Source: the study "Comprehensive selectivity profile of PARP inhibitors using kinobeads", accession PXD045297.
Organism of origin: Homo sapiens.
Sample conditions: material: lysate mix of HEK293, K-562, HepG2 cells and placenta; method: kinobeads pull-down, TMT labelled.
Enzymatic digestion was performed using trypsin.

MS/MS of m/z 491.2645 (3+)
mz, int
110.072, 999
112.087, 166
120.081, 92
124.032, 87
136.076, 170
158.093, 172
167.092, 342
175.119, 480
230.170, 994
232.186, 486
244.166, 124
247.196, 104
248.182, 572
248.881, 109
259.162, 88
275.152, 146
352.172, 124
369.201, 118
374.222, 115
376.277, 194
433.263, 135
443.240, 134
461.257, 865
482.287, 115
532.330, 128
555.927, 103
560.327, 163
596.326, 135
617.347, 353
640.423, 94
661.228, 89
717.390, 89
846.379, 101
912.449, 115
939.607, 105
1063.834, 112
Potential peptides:
* [+229.1629]-GSSVGTGTNLH[+57.0215]R | 0.90
Elemental formula: C57[13C]4H103N20[15N]O21 | Monoisotopic mass: 1470.7742 Da | Mass error: -1.7 ppm | Bonds covered: 8 of 11 | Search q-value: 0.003 | Neutral mass: 1470.772 Da | Residues the ladder does not order: G1-S2, T6-T8
Peak assignments: 175.119: y1; 369.201: y2; 482.287: y3; 596.326: y4; 374.222: b2; 461.257: b3; 560.327: b4; 617.347: b5; 158.093: y1-NH3; 352.172: y2-NH3; 443.240: b3-H2O; 433.263: a3; 532.330: a4; 110.072: H immonium; 112.087: R-NH3 immonium; 230.170: tag ion